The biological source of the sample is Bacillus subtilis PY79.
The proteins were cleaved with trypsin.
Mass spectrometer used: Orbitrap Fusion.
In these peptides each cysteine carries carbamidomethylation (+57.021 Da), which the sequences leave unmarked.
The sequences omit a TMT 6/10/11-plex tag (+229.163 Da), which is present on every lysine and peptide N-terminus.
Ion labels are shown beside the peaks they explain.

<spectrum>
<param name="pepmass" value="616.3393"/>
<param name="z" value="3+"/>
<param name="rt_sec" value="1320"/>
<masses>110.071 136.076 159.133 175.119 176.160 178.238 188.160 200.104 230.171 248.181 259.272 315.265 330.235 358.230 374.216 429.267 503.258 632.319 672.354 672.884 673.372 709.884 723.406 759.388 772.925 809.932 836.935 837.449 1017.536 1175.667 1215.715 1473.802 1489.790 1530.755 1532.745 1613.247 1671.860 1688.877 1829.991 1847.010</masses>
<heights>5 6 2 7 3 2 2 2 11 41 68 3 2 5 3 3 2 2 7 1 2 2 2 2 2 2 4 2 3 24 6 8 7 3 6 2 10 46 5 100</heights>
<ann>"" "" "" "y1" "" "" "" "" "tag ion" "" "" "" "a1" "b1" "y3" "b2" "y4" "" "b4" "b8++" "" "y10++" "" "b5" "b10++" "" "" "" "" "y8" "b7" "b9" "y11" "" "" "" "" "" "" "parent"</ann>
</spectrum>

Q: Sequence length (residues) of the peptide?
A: 12 residues long.

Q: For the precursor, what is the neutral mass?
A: 1845.996 Da [(m/z − 1.00728) × 3].

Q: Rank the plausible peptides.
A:
  QAQDSVKEEAQR 99%

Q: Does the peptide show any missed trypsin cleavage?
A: 1, namely after K7.

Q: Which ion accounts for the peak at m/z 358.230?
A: m/z 358.230 corresponds to b1, i.e. the first residue (Q), charge 1+.

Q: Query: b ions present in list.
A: b1, b2, b4, b5, b7, b8, b9 and b10.

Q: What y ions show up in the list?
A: y1, y3, y4, y8, y10 and y11.